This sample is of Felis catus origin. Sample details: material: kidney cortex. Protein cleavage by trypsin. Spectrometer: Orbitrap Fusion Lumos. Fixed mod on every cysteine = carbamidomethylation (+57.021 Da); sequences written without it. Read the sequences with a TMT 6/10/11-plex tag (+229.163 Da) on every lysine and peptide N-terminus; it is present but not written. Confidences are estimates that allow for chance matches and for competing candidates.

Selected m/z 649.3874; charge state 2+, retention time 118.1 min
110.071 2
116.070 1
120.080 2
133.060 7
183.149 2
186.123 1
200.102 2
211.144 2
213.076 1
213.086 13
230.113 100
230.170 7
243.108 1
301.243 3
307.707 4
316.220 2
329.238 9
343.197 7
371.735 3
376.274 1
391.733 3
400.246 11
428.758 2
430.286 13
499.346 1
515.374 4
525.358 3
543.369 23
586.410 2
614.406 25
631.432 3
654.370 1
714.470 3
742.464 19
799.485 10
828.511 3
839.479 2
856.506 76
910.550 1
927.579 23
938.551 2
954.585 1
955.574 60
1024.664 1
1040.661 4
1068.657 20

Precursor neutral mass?
From (m/z − 1.00728) × 2 we get 1296.760 Da.

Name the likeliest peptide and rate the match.
VTIAQGGVLPN
Assignment confidence: 99%
Could also be: none

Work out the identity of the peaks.
y1 (133.060) | int(LP-CO) (183.149) | int(AQ) (200.102) | int(LP) (211.144) | y2-NH3 (213.086) | y2 (230.113) | whole tag (230.170) | int(QGG) (243.108) | a1 (301.243) | b1 (329.238) | y3 (343.197) | b2 (430.286) | a3 (515.374) | b3-H2O (525.358) | b3 (543.369) | a4 (586.410) | b4 (614.406) | a5 (714.470) | b5 (742.464) | b6 (799.485) | a7 (828.511) | b7-NH3 (839.479) | b7 (856.506) | a8 (927.579) | b8-NH3 (938.551) | b8 (955.574) | a9 (1040.661) | b9 (1068.657)

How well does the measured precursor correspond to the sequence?
Calc. m/z 649.3875, error -0.1 ppm.

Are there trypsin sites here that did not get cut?
No missed cleavages.